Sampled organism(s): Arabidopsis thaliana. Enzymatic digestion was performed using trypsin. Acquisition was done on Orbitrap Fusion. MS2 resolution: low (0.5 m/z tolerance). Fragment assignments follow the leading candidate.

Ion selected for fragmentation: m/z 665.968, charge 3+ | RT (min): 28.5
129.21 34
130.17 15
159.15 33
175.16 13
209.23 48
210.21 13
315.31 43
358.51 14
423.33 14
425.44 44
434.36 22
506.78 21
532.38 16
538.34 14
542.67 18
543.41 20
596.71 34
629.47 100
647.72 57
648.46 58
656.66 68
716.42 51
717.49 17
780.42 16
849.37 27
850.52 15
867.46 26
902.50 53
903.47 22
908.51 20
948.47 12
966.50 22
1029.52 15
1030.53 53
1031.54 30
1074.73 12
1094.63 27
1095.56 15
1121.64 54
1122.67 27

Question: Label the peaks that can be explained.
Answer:
y1: 175.16
y5: 532.38
y6: 629.47
y6++: 315.31
y7: 716.42
y8: 902.50
y9: 1030.53
b2: 209.23
b7: 780.42
b8: 867.46
b9: 966.50
b10: 1094.63
y9-H2O++: 506.78
b8-H2O: 849.37
b9-H2O: 948.47
b8++ or b4-H2O: 434.36
W immonium: 159.15
y7 M+1: 717.49
b8-H2O M+1: 850.52
y8 M+1: 903.47
y9 M+1: 1031.54
b10 M+1: 1095.56

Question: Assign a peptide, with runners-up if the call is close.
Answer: AHENDVNSVQWSPGEGNR, 0.99

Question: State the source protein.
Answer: Protein CIA1 (CIA1, O80990), residues 315 to 332 (other genes whose proteins hold it: 1).